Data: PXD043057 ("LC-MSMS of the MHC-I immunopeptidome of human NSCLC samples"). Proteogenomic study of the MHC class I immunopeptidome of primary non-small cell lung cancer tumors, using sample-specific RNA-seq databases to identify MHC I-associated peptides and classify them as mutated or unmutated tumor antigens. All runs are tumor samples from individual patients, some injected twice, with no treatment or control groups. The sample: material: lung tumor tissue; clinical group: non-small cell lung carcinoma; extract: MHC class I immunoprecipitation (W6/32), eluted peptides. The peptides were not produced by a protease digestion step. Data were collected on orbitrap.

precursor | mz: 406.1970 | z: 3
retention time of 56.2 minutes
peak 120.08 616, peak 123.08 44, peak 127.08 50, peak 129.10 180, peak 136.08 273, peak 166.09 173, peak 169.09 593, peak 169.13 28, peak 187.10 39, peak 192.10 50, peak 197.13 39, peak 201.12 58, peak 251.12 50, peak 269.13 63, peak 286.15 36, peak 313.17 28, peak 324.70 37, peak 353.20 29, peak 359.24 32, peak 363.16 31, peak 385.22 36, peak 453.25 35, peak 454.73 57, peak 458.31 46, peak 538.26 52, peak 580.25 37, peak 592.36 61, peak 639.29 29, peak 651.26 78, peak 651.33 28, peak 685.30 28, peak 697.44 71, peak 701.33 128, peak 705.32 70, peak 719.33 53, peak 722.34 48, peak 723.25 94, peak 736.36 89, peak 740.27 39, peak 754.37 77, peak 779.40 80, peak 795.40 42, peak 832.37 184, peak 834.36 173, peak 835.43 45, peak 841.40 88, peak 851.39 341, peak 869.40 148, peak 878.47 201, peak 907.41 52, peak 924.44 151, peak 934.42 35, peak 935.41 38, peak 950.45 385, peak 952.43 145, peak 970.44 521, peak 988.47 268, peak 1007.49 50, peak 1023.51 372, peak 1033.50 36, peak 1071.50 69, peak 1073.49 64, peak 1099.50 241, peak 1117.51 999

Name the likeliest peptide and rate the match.
1. VERMYRDTF (prob. 99%)

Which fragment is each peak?
y1 at 166.09, y4 at 538.26, y5 at 701.33, y6 at 832.37, y7 at 988.47, y8 at 1117.51, b3 at 385.22, b6 at 835.43, b7 at 950.45, y8-H2O at 1099.50, b8-H2O at 1033.50, a2 at 201.12, internal ER at 286.15, internal ERMY at 580.25, immonium F at 120.08, immonium Y at 136.08

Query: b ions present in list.
b3, b6 and b7.